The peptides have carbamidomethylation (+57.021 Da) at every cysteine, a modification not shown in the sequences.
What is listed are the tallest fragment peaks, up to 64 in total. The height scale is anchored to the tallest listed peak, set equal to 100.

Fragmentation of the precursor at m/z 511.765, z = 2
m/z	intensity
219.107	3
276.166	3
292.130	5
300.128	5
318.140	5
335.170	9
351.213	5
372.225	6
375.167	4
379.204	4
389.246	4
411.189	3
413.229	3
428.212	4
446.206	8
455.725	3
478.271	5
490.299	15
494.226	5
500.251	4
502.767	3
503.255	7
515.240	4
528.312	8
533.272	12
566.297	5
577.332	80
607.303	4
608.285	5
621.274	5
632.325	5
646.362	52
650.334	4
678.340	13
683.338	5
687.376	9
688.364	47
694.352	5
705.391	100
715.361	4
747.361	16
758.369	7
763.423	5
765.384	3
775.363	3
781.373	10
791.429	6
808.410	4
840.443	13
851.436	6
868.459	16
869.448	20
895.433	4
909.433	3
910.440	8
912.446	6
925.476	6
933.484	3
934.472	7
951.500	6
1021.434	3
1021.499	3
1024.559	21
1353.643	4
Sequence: [Delta:H(2)C(2)]-AGYQSTLTR
P(correct): 0.85
Intensity explained: 51% | Bond coverage: 7 of 8 | Protein: Fibrillin-1 (FBN1, P35555) | Organism: Homo sapiens | Order not fixed by the main ion series: T8-R9
Fragment assignments: 276.166 is y2 | 389.246 is y3 | 490.299 is y4 | 577.332 is y5 | 705.391 is y6 | 868.459 is y7 | 925.476 is y8 | 318.140 is b3 | 446.206 is b4 | 747.361 is b7 | 372.225 is y3-NH3 | 687.376 is y6-H2O | 688.364 is y6-NH3 | 851.436 is y7-NH3 | 502.767 is prec-H2O 2+ | 503.255 is prec-NH3 2+ | 292.130 is int(YQ)

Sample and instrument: The sample is from Homo sapiens. The peptides come from proteins digested with trypsin. Mass spectrometer: timsTOF Pro. The peak lists were processed by MaxQuant, which moves fragments of known charge to their 1+ m/z.